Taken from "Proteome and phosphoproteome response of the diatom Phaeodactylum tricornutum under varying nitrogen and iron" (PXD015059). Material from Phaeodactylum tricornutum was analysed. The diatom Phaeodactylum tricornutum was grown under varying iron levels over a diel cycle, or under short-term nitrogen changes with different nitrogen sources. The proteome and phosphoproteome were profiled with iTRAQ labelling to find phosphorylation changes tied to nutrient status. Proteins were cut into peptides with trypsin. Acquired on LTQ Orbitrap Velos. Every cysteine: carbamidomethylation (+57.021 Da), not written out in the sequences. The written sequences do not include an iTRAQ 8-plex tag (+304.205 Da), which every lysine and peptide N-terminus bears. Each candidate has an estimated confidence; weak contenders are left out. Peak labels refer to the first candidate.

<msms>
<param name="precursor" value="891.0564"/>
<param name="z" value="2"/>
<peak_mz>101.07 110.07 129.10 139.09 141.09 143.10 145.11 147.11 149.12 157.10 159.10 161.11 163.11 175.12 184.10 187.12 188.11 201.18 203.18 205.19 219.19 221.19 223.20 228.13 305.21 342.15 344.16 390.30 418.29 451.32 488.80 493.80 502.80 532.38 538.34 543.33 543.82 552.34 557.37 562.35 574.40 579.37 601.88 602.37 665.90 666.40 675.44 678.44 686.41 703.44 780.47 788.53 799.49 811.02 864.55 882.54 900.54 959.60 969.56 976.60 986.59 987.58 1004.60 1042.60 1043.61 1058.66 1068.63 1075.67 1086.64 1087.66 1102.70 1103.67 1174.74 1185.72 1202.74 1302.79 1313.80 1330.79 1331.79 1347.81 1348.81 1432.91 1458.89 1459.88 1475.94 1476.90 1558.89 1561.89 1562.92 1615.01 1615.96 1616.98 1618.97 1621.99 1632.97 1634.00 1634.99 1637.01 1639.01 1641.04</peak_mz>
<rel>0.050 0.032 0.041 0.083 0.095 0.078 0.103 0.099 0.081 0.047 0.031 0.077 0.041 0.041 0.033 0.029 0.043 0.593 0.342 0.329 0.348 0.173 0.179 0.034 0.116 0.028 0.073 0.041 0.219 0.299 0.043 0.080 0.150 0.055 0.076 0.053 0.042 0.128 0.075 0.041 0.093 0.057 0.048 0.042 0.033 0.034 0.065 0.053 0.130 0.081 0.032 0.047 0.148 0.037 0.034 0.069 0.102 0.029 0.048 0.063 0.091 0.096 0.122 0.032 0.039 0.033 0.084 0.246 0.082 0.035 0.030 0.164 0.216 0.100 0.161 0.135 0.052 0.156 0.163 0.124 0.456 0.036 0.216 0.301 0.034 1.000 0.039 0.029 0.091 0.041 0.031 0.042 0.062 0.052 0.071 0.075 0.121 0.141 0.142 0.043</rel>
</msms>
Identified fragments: 451.32 -> y1 +K, 579.37 -> y2 +Q, 678.44 -> y3 +V, 864.55 -> y5 +SV, 418.29 -> b1 +I, 574.40 -> b2 +R, 703.44 -> b3 +E, 1004.60 -> b6 +LTS, 502.80 -> b6 2+, 1103.67 -> b7 +V, 552.34 -> b7 2+, 1202.74 -> b8 +V, 601.88 -> b8 2+, 1330.79 -> b9 +Q, 665.90 -> b9 2+, 562.35 -> y2-NH3, 557.37 -> b2-NH3, 686.41 -> b3-NH3, 799.49 -> b4-NH3, 900.54 -> b5-NH3, 986.59 -> b6-H2O, 987.58 -> b6-NH3, 493.80 -> b6-H2O 2+, 1086.64 -> b7-NH3, 543.33 -> b7-H2O 2+, 543.82 -> b7-NH3 2+, 1185.72 -> b8-NH3, 390.30 -> a1, 675.44 -> a3, 1075.67 -> a7, 1174.74 -> a8, 1302.79 -> a9, 882.54 -> p-NH3 2+, 101.07 -> imm Q, 305.21 -> whole tag, 666.40 -> b9 2+ M+1, 1331.79 -> b9 M+1
Candidates, best first:
* IRELTSVVQK - 99%
Modifications: only the fixed ones
Chemical formula: C65[13C]14H141N21[15N]2O22
Error: -2.8 ppm
Intensity explained: 36%
Bond coverage: 8 of 9
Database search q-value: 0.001
Source protein: 40S ribosomal protein S3 (PTTT1_LOCUS48899, A0A8J9X6S6)
Order not shown by the fragments: L4-T5